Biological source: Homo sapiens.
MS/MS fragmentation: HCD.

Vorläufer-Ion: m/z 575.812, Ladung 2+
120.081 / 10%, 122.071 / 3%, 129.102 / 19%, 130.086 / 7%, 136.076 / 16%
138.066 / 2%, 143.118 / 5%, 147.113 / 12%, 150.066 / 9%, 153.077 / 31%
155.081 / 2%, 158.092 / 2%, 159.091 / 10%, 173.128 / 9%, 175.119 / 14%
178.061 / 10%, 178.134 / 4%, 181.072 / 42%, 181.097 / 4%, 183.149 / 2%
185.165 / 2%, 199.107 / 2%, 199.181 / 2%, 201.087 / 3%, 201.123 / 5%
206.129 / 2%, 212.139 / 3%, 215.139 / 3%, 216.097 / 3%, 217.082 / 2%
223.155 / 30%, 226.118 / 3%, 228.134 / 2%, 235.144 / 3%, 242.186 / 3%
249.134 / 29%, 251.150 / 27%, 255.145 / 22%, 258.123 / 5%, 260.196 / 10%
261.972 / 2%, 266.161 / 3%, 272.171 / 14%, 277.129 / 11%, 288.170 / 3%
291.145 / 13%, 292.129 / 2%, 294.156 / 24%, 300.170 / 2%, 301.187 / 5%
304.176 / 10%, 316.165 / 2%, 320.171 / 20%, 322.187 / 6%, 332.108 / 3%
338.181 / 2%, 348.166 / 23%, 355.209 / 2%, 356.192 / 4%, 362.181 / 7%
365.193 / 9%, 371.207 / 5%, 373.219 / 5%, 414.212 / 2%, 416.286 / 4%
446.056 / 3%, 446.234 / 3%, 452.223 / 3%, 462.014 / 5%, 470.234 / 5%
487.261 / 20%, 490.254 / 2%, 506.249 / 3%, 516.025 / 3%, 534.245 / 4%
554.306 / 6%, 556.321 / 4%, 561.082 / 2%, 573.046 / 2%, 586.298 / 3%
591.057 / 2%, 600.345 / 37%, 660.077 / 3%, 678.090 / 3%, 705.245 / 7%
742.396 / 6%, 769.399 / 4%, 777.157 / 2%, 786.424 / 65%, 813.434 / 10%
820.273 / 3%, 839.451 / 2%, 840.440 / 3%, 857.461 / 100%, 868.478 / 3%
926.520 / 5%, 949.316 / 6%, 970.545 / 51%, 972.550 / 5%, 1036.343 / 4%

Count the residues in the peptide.
Its length is 9 residues.

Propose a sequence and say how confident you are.
1) [Carbamyl]-HLAWINTPR (99%)

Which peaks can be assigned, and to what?
175.119: y1 | 272.171: y2 | 373.219: y3 | 487.261: y4 | 600.345: y5 | 786.424: y6 | 857.461: y7 | 970.545: y8 | 181.072: b1 | 294.156: b2 | 365.193: b3 | 158.092: y1-NH3 | 255.145: y2-NH3 | 355.209: y3-H2O | 356.192: y3-NH3 | 470.234: y4-NH3 | 769.399: y6-NH3 | 839.451: y7-H2O | 840.440: y7-NH3 | 153.077: a1 | 266.161: a2 | 181.097: internal TP-H2O | 199.107: internal TP | 216.097: internal NT | 228.134: internal IN | 258.123: internal AW | 300.170: internal WI | 371.207: internal LAW | 414.212: internal WIN | 159.091: immonium W

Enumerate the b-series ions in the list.
b1, b2 and b3.

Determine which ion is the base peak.
mz=857.461; ion=y7; description=the last 7 residues (AWINTPR), charge 1+